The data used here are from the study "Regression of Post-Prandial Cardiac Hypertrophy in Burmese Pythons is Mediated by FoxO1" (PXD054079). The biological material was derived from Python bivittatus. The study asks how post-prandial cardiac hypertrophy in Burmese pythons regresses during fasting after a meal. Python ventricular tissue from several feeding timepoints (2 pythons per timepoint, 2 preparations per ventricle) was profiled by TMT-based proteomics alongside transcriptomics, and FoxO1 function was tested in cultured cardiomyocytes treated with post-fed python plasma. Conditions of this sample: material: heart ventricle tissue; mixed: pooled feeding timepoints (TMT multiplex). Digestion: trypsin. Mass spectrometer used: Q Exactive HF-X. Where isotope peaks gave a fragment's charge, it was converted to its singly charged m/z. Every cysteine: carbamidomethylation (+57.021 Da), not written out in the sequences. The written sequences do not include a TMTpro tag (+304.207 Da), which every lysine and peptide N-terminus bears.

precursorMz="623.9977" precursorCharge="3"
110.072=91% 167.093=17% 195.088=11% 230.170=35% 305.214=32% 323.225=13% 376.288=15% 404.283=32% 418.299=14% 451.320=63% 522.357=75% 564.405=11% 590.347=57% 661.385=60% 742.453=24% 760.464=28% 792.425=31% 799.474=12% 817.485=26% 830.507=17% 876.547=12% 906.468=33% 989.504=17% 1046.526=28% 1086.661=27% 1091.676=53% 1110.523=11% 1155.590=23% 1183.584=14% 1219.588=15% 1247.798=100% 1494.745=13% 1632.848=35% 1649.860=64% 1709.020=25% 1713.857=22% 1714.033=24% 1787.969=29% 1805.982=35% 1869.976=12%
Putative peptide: VADAMNM[Oxidation]GHTAK (0.99)
Molecular formula: C66[13C]14H134N18[15N]4O24S2 | Precursor mass error: -1.1 ppm | Intensity explained: 55% | Bond coverage: 9 of 11 | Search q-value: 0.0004 | Taxon: Python bivittatus | Precursor neutral mass: 1868.971 Da
Peak identities:
110.072=91%(H immonium) 167.093=17%(internal GH-CO) 195.088=11%(internal GH) 230.170=35%(?) 305.214=32%(tag ion) 323.225=13%(?) 376.288=15%(a1+) 404.283=32%(b1+) 418.299=14%(?) 451.320=63%(y1+) 522.357=75%(y2+) 564.405=11%(?) 590.347=57%(b3+) 661.385=60%(b4+) 742.453=24%(y4-H2O+) 760.464=28%(y4+) 792.425=31%(b5+) 799.474=12%(y5-H2O+) 817.485=26%(y5+) 830.507=17%(?) 876.547=12%(?) 906.468=33%(b6+) 989.504=17%(b7-CH4SO+) 1046.526=28%(b8-CH4SO+) 1086.661=27%(?) 1091.676=53%(?) 1110.523=11%(b8+) 1155.590=23%(?) 1183.584=14%(b9-CH4SO+) 1219.588=15%(?) 1247.798=100%(?) 1494.745=13%(?) 1632.848=35%(?) 1649.860=64%(?) 1709.020=25%(?) 1713.857=22%(?) 1714.033=24%(?) 1787.969=29%(?) 1805.982=35%(?) 1869.976=12%(precursor+)